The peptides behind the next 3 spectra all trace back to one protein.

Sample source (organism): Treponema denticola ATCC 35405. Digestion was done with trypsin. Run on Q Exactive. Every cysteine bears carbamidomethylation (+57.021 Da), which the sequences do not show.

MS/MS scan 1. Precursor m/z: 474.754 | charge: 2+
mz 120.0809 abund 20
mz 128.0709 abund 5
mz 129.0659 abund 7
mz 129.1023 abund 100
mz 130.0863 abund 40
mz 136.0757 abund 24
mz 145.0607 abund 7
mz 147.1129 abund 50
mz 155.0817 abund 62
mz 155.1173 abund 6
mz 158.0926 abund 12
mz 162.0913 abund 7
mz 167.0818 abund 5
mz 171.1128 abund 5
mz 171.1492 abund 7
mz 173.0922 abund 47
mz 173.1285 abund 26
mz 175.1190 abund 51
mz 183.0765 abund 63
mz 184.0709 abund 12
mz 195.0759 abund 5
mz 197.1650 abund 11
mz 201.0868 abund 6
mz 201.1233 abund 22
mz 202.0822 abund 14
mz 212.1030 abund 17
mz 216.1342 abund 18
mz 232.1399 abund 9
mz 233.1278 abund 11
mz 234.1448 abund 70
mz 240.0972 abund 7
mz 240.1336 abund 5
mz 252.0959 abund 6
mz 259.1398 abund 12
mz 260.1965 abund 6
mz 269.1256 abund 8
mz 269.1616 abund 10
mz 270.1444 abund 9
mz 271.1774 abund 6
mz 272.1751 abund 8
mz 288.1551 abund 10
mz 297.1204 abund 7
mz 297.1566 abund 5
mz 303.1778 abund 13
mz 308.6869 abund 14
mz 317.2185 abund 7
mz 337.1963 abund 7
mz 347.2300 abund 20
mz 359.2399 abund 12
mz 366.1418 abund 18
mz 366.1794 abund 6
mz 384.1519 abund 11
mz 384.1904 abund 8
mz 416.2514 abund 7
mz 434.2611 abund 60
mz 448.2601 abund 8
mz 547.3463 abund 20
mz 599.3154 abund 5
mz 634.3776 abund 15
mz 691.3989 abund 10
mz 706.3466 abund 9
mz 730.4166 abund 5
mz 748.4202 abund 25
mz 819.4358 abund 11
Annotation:
  147.1129 y1 +K
  234.1448 y2 +S
  347.2300 y3 +L
  434.2611 y4 +S
  547.3463 y5 +L
  634.3776 y6 +S
  691.3989 y7 +G
  748.4202 y8 +G
  201.0868 b2 +EA
  129.1023 y1-H2O
  130.0863 y1-NH3
  216.1342 y2-H2O
  416.2514 y4-H2O
  308.6869 y6-H2O(2+)
  337.1963 y7-H2O(2+)
  730.4166 y8-H2O
  183.0765 b2-H2O
  240.0972 b3-H2O
  297.1204 b4-H2O
  384.1519 b5-H2O
  173.0922 a2
  129.0659 int. AG
  145.0607 int. GS
  173.1285 int. SL-CO
  184.0709 int. GGS-H2O
  201.1233 int. SL
  202.0822 int. GGS
  270.1444 int. SLS-H2O
  288.1551 int. SLS
Likeliest peptide: EAGGSLSLSK
Probability: 0.99
Other contenders: none close

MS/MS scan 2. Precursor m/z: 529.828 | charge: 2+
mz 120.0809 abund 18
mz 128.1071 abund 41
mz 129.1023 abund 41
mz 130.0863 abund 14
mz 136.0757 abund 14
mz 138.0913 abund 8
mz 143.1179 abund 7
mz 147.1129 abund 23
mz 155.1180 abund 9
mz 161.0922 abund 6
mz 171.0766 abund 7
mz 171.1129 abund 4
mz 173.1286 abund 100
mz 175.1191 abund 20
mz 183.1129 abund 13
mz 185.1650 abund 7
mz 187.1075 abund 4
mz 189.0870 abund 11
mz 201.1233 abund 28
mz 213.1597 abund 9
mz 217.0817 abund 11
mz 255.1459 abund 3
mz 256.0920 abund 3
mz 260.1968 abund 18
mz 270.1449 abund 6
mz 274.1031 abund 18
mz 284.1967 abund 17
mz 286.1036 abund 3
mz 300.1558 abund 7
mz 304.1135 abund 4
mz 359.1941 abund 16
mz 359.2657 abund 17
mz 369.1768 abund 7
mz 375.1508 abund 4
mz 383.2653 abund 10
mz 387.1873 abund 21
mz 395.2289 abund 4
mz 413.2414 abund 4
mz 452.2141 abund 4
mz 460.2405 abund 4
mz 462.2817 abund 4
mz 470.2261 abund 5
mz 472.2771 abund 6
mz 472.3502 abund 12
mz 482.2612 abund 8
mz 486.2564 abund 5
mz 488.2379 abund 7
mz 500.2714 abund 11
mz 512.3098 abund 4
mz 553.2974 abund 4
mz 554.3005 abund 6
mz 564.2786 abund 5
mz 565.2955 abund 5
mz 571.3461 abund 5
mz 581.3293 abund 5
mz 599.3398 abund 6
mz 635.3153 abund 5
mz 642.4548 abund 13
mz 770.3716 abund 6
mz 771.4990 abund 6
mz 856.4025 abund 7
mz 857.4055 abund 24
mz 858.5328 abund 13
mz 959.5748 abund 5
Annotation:
  147.1129 y1 +K
  260.1968 y2 +I
  359.2657 y3 +V
  472.3502 y4 +I
  642.4548 y6 +GI
  771.4990 y7 +E
  858.5328 y8 +S
  959.5748 y9 +T
  201.1233 b2 +VT
  129.1023 y1-H2O
  130.0863 y1-NH3
  183.1129 b2-H2O
  270.1449 b3-H2O
  173.1286 a2
  256.0920 int. SEG-H2O
  274.1031 int. SEG
  284.1967 int. GII
  300.1558 int. EGI
  375.1508 int. TSEG
  383.2653 int. GIIV
  387.1873 int. SEGI
  413.2414 int. EGII
Likeliest peptide: VTSEGIIVIK
Probability: 0.99
Other contenders: none close

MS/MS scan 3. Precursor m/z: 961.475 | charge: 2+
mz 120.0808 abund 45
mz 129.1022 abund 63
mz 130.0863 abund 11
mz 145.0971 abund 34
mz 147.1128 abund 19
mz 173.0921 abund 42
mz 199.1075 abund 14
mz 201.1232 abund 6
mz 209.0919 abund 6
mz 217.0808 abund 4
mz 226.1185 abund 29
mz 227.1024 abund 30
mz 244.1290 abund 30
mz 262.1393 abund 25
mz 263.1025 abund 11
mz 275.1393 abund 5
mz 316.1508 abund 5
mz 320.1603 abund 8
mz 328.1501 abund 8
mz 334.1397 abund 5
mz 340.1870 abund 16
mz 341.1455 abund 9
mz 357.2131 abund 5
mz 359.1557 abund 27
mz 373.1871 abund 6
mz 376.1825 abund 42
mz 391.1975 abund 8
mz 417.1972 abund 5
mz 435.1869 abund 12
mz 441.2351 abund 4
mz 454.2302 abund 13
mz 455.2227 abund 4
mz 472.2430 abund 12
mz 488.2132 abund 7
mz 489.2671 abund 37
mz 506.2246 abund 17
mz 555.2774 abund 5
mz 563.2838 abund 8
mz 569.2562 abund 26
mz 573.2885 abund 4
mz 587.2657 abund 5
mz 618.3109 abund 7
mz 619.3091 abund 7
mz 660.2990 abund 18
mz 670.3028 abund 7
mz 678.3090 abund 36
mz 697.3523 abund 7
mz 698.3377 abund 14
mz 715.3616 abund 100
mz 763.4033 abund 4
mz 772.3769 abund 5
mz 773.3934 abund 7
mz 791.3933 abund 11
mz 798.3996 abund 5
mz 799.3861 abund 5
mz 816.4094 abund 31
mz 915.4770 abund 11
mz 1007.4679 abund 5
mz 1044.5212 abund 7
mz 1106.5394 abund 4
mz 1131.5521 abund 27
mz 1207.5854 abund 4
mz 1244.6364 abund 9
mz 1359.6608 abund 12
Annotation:
  147.1128 y1 +K
  262.1393 y2 +D
  376.1825 y3 +N
  489.2671 y4 +L
  618.3109 y5 +E
  715.3616 y6 +P
  816.4094 y7 +T
  915.4770 y8 +V
  1044.5212 y9 +E
  1131.5521 y10 +S
  1244.6364 y11 +I
  1359.6608 y12 +D
  173.0921 b2 +TA
  320.1603 b3 +F
  435.1869 b4 +D
  563.2838 b5 +K
  678.3090 b6 +D
  791.3933 b7 +I
  1007.4679 b9 +SE
  1106.5394 b10 +V
  1207.5854 b11 +T
  129.1022 y1-H2O
  130.0863 y1-NH3
  244.1290 y2-H2O
  359.1557 y3-NH3
  472.2430 y4-NH3
  697.3523 y6-H2O
  698.3377 y6-NH3
  798.3996 y7-H2O
  799.3861 y7-NH3
  660.2990 b6-H2O
  145.0971 a2
  763.4033 a7
  199.1075 int. TP
  201.1232 int. IS
  209.0919 int. PE-H2O
  217.0808 int. SE
  227.1024 int. PE
  263.1025 int. FD
  316.1508 int. DIS
  328.1501 int. TPE
  334.1397 int. AFD
  340.1870 int. PEL
  357.2131 int. KDI
  391.1975 int. FDK
  417.1972 int. SEVT
  441.2351 int. TPEL
  454.2302 int. PELN
  506.2246 int. FDKD
  569.2562 int. PELND
  120.0808 imm(F)
Likeliest peptide: TAFDKDISEVTPELNDK
Probability: 0.99
Other contenders: none close

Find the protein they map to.
Elongation factor Ts (tsf, P61339).

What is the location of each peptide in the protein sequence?
VTSEGIIVIK (55-64), TAFDKDISEVTPELNDK (98-114), EAGGSLSLSK (261-270).

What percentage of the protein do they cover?
They cover 37 of 280 residues (13%).